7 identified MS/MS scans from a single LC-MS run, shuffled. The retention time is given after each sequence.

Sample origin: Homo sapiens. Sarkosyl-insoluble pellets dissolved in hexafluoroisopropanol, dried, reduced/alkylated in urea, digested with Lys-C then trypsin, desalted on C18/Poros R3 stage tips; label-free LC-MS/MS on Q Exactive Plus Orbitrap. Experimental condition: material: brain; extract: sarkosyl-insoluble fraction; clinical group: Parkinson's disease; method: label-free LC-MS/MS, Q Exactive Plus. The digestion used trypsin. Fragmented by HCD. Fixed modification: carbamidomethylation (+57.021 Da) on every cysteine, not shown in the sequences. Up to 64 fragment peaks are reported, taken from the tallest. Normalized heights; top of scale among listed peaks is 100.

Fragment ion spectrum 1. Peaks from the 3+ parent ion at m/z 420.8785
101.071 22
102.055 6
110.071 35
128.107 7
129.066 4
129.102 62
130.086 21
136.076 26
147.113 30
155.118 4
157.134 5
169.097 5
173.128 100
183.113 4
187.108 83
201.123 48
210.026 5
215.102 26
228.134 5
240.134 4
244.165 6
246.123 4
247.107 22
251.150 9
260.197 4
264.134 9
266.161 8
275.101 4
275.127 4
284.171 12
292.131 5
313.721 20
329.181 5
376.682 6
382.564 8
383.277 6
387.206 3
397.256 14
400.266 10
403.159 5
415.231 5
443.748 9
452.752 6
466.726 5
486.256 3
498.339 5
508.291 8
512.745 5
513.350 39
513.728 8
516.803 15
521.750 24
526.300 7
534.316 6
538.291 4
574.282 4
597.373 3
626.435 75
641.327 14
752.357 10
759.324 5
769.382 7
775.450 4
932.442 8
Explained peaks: y1 +K (147.113), y2 +H (284.171), y3 +L (397.256), y4 +E (526.300), y5 +N[Deamidated] (641.327), y6 +Q (769.382), y7 +Y (932.442), y7(2+) (466.726), b2 +TV (201.123), b3 +Q (329.181), y1-H2O (129.102), y1-NH3 (130.086), y2-H2O (266.161), y4-H2O (508.291), y6-NH3 (752.357), y6-NH3(2+) (376.682), y8-H2O(2+) (521.750), b2-H2O (183.113), a2 (173.128), int VQ (228.134), int LH (251.150), int QY-CO (264.134), int QY (292.131), imm Q (101.071), imm E (102.055), imm H (110.071), imm Y (136.076)
Peptide call: TVQYQN[Deamidated]ELHK (confident)
Retention time: 33.8 min

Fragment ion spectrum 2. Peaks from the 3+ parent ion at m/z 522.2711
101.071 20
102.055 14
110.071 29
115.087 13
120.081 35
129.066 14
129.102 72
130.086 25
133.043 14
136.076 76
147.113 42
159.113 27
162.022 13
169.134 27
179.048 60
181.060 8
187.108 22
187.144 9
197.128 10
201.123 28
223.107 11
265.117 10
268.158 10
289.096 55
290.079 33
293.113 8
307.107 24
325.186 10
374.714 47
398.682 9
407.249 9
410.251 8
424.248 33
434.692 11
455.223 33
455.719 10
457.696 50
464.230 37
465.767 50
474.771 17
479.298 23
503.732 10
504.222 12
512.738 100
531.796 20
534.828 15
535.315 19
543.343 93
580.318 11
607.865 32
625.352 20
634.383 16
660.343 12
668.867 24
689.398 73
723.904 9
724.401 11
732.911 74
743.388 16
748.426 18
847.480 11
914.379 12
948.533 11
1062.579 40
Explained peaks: y1 +C (179.048), y2 +Q (307.107), b3 +RHL (407.249), b4 +Q (535.315), b4(2+) (268.158), b5 +V (634.383), b6 +N (748.426), b6(2+) (374.714), b7 +V (847.480), b7(2+) (424.248), b8 +T (948.533), b8(2+) (474.771), b9 +N (1062.579), b9(2+) (531.796), b10(2+) +P (580.318), y2-H2O (289.096), y2-NH3 (290.079), b8-H2O(2+) (465.767), int PVQ (325.186), imm Q (101.071), imm H (110.071), imm C(cam) (133.043)
Peptide call: RHLQVNVTNPVQC (confident)
Retention time: 69.4 min

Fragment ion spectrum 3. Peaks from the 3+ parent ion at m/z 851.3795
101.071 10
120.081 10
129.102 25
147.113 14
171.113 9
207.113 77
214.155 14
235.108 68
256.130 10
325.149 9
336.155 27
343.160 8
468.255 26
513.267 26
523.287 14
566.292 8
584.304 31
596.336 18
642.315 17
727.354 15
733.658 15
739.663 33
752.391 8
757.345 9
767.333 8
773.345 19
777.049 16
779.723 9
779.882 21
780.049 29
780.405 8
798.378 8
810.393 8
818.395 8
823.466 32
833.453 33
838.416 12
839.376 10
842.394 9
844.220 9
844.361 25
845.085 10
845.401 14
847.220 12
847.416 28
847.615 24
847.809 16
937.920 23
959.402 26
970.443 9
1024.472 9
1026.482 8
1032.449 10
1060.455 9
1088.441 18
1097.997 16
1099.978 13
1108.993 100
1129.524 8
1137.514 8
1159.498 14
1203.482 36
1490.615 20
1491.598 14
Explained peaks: y1 +K (147.113), y4 +PSH (468.255), y6 +SS (642.315), y7 +D (757.345), y9 +DS (959.402), y10 +E (1088.441), y11 +D (1203.482), y14 +SSL (1490.615), y18(2+) (937.920), y21(2+) +GTS (1060.455), y22(2+) +P (1108.993), y22(3+) (739.663), y23(2+) +T (1159.498), y23(3+) (773.345), b2 +SF (235.108), b3 +T (336.155), y1-H2O (129.102), y22-H2O(2+) (1099.978), a2 (207.113), int TPG (256.130), int PGTS (343.160), imm F (120.081)
Peptide call: SFTPGTSPTSVSSLDEDSDSSPSHK (confident)
Retention time: 87.9 min

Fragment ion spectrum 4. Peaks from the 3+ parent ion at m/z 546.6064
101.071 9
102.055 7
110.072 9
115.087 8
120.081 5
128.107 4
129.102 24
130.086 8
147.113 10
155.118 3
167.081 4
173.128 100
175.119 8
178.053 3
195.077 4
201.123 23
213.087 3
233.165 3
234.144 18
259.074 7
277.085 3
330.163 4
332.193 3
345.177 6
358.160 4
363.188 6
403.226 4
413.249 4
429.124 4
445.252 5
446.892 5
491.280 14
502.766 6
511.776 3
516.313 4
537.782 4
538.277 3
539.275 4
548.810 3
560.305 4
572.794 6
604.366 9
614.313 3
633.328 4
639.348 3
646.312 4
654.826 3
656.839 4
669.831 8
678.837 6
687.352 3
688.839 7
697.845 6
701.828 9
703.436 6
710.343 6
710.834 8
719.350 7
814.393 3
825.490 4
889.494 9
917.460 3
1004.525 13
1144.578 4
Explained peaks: y1 +K (147.113), y2 +S (234.144), y3 +E (363.188), y4 +K (491.280), y5 +I (604.366), y6 +V (703.436), y8 +GE (889.494), y8(2+) (445.252), y9 +D (1004.525), y9(2+) (502.766), y11(2+) +M[Oxidation]R[Deamidated] (654.826), y12(2+) +E (719.350), b2 +TV (201.123), b3 +E (330.163), y1-H2O (129.102), y1-NH3 (130.086), y3-H2O (345.177), y10-NH3 (1144.578), y10-NH3(2+) (572.794), y11-NH3(2+) (646.312), y12-CH4SO(2+) (687.352), y12-H2O(2+) (710.343), y12-NH3(2+) (710.834), a2 (173.128), int EM[Oxidation]-H2O (259.074), int EM[Oxidation] (277.085), imm E (102.055)
Peptide call: TVEM[Oxidation]R[Deamidated]DGEVIKESK (probable)
Retention time: 32.8 min

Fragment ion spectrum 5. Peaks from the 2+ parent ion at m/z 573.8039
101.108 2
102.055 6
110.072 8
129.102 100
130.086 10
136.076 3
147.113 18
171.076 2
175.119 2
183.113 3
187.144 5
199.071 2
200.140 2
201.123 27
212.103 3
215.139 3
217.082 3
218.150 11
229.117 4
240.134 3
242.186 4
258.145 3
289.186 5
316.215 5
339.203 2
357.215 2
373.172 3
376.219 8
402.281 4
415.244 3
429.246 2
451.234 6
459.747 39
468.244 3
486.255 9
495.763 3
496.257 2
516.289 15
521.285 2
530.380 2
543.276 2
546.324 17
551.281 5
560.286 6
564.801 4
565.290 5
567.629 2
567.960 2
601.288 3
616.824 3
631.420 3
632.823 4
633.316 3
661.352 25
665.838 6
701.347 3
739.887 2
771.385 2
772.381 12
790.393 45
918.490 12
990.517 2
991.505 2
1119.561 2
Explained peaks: y1 +K (147.113), y2 +A (218.150), y3 +A (289.186), y4 +S (376.219), y6 +GI (546.324), y7 +D (661.352), y8 +E (790.393), y9 +K (918.490), y9(2+) (459.747), y10(2+) +L (516.289), b2 +N[Deamidated]L (229.117), b3 +K (357.215), b4 +E (486.255), b5 +D (601.288), b7 +GI (771.385), y1-H2O (129.102), y1-NH3 (130.086), y2-H2O (200.140), y8-H2O (772.381), y9-NH3(2+) (451.234), b3-H2O (339.203), b4-H2O (468.244), a2 (201.123), parent-H2O(2+) (564.801), parent-NH3(2+) (565.290), int KE-H2O (240.134), int LK (242.186), int KE (258.145), int KED (373.172), imm K (101.108), imm E (102.055)
Peptide call: N[Deamidated]LKEDGISAAK (confident)
Retention time: 28.7 min

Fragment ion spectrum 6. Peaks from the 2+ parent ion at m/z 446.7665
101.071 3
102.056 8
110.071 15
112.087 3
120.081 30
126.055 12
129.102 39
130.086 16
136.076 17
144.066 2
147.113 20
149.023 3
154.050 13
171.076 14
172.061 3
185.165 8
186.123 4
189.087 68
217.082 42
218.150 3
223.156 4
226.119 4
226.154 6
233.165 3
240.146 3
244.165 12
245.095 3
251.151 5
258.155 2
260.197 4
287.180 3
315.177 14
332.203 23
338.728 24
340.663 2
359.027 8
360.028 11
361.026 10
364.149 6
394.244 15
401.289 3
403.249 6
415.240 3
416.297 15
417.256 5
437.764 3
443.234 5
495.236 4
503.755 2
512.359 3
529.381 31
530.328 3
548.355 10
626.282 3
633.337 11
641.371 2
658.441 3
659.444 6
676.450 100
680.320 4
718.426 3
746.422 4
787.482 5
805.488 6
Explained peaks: y1 +K (147.113), y2 +I (260.197), y3 +R (416.297), y4 +L (529.381), y5 +F (676.450), y5(2+) (338.728), y6 +E (805.488), y6(2+) (403.249), b2 +SE (217.082), b3 +F (364.149), b5 +LR (633.337), b6 +I (746.422), y1-H2O (129.102), y1-NH3 (130.086), y4-NH3 (512.359), y6-H2O (787.482), y6-H2O(2+) (394.244), a2 (189.087), a6 (718.426), parent-H2O(2+) (437.764), imm E (102.056), imm R-NH3 (112.087), imm F (120.081)
Peptide call: SEFLRIK (confident)
Retention time: 57.7 min

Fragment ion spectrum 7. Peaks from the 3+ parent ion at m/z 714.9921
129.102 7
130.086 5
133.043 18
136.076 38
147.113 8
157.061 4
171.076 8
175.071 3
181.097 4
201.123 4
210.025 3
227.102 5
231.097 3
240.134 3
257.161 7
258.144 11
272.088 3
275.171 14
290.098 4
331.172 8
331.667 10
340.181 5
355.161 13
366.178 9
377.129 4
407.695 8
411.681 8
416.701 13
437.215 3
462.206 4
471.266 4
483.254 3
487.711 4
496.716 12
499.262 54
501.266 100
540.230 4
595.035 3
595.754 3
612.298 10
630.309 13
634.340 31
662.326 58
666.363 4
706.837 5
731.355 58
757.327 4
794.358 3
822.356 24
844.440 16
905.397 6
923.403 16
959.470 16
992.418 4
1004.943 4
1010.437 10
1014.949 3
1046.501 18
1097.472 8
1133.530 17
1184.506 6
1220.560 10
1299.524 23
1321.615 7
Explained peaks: y1 +K (147.113), y2 +Q (275.171), y4 +PE (501.266), y5 +E (630.309), y6 +T (731.355), y6(2+) (366.178), y7 +I (844.440), y8 +D (959.470), y9 +S (1046.501), y10 +S (1133.530), y11 +S (1220.560), y12 +T (1321.615), b3 +RSS (331.172), b5 +PA (499.262), b6 +Y (662.326), b6(2+) (331.667), b7 +C (822.356), b7(2+) (411.681), b8 +T (923.403), b8(2+) (462.206), b9 +S (1010.437), b10 +S (1097.472), b11 +S (1184.506), b12 +D (1299.524), b14(2+) +IT (757.327), y1-H2O (129.102), y1-NH3 (130.086), y2-H2O (257.161), y2-NH3 (258.144), y4-H2O (483.254), y5-H2O (612.298), b8-H2O (905.397), b9-H2O (992.418), b9-H2O(2+) (496.716), b10-H2O(2+) (540.230), a5 (471.266), a7 (794.358), int SS-H2O (157.061), int SS (175.071), int EP (227.102), int TE (231.097), int SSD-H2O (272.088), int SSD (290.098), int PEQ (355.161), int SSSD (377.129), imm C(cam) (133.043), imm Y (136.076)
Peptide call: RSSPAYCTSSSDITEPEQK (confident)
Retention time: 44.3 min